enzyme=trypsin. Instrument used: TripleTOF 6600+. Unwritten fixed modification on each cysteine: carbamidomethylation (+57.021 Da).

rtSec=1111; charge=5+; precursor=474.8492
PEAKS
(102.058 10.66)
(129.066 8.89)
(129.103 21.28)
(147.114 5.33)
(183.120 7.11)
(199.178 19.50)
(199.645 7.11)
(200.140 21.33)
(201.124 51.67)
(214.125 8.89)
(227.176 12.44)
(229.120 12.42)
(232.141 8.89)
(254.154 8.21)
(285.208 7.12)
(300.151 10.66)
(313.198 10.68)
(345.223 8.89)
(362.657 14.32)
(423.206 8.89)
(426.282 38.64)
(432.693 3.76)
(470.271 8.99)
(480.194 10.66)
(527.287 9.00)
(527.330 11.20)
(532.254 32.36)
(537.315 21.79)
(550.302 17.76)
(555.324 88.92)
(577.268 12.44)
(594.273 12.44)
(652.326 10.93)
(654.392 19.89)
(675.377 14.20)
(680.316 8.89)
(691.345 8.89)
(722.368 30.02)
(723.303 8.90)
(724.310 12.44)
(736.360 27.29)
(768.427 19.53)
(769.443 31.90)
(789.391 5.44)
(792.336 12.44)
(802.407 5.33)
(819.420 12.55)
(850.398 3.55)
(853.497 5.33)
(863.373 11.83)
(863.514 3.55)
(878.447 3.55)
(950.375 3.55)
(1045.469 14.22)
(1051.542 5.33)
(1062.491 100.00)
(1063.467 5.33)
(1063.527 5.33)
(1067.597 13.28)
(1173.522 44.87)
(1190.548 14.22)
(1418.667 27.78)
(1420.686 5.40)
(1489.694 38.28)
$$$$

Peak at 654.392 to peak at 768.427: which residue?
The gap comes to 114.035. The residue that fits is asparagine (N), residue mass 114.043.

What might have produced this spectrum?
1. GRVIEVNLADLQGSEDHAYRK (confidence 0.99)

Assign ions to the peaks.
129.103 = y1-H2O, 147.114 = y1, 201.124 = int EV-CO, 229.120 = int EV, 285.208 = a3, 313.198 = b3, 426.282 = b4, 527.330 = a5, 537.315 = y4, 555.324 = b5, 652.326 = y11^2, 654.392 = b6, 736.360 = y13-H2O^2, 768.427 = b7, 789.391 = y6, 850.398 = y15-NH3^2, 863.514 = b8-H2O, 1045.469 = y9-NH3, 1062.491 = y9, 1067.597 = b10, 1173.522 = y10-NH3, 1190.548 = y10, 1418.667 = y12, 1489.694 = y13

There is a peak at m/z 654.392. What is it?
The annotation at m/z 654.392 is b6, which stands for the first 6 residues (GRVIEV), charge 1+.

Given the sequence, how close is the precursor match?
The calculated value is m/z 474.8490, and the resulting error is +0.4 ppm.

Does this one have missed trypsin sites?
2; cleavage was missed after R2 and R20.

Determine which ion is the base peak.
Identity of m/z 1062.491: y9 - the last 9 residues (GSEDHAYRK), charge 1+.